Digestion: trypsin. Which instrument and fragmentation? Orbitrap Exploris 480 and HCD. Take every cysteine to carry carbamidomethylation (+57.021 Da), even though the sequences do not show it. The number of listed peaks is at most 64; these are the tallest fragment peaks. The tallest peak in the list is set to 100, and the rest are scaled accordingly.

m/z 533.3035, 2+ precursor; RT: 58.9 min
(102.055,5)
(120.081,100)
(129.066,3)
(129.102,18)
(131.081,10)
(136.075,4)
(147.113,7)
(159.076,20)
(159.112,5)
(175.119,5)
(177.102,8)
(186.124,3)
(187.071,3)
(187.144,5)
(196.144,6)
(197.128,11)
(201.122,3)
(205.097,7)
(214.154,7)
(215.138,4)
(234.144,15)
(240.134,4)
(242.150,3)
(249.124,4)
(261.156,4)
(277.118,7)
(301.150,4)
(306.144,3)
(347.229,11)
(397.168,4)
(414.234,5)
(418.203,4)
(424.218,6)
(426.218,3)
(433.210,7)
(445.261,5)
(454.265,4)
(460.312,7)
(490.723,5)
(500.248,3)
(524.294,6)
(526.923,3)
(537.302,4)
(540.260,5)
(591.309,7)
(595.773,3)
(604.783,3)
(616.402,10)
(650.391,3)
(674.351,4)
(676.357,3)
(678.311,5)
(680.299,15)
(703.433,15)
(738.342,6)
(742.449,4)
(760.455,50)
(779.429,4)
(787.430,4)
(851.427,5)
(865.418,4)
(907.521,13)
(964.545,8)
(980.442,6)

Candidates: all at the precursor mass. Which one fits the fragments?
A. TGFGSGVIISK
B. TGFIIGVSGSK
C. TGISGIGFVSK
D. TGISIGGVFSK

Pick A, TGFGSGVIISK. Matching the b and y ions to the spectrum gives 12 for A, 8 for B, 8 for C and 7 for D.

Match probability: 0.90
Interpreted peaks: immonium F at 120.081, y8+ at 760.455, b2+ at 159.076, y1-H2O+ at 129.102, y2+ at 234.144, y7+ at 703.433, y9+ at 907.521, y3+ at 347.229, a2+ at 131.081, y6+ at 616.402, int. GF-CO at 177.102, y10+ at 964.545, y4+ at 460.312, int. GF at 205.097, y1+ at 147.113, prec-H2O++ at 524.294, y9-H2O++ at 445.261, y8-H2O+ at 742.449, int. GSGV at 301.150, y9++ at 454.265, b3+ at 306.144, int. IS at 201.122
Apparently also in the isolation window: QIFEVDGKFDNER (3+, m/z 532.93): y1+ at 175.119, b2+ at 242.150, y3+ at 418.203, y5+ at 680.299, y7+ at 865.418, y8+ at 980.442